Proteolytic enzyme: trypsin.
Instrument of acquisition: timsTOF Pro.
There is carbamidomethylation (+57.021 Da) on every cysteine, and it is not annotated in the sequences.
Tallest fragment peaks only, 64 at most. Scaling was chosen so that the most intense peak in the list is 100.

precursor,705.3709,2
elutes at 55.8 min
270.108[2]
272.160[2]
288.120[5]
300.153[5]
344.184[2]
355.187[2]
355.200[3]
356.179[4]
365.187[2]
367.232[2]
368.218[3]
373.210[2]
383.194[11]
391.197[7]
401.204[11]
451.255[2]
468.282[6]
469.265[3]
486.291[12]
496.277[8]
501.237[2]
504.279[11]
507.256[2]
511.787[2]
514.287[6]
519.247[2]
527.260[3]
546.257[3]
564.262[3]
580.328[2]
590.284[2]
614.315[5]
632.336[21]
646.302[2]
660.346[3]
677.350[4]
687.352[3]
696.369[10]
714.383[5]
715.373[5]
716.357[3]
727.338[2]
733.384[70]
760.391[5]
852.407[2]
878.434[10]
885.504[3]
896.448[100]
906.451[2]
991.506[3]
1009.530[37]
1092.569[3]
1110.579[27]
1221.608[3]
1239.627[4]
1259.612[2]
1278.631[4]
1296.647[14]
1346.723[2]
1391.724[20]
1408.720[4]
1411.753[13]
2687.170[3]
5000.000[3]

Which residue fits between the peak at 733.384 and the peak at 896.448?
Observed 163.064, residue mass 163.063, matched to tyrosine (Y).

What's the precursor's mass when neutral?
It is 1408.727 Da, since (m/z − 1.00728) × 2 gives that value.

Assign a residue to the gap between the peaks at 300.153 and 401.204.
For a gap of 101.051, the match is threonine (T), with residue mass 101.048.

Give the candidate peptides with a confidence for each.
LGETLYTQLTDR (confidence 99%)

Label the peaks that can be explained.
y3	391.197
y4	504.279
y5	632.336
y6	733.384
y7	896.448
y8	1009.530
y9	1110.579
y10	1239.627
y11	1296.647
b3	300.153
b4	401.204
b5	514.287
b6	677.350
b8	906.451
y6-18	715.373
y6-17	716.357
y7-18	878.434
y9-18	1092.569
y10-18	1221.608
y11-18	1278.631
b4-18	383.194
b5-18	496.277
b7-18	760.391
a3	272.160
a4	373.210
a5	486.291
parent-18^2	696.369
int GET-18	270.108
int GET	288.120
int ETL	344.184

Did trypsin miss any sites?
No.

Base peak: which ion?
That peak, m/z 896.448, is y7: the last 7 residues (YTQLTDR), charge 1+.

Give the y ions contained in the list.
y3, y4, y5, y6, y7, y8, y9, y10 and y11.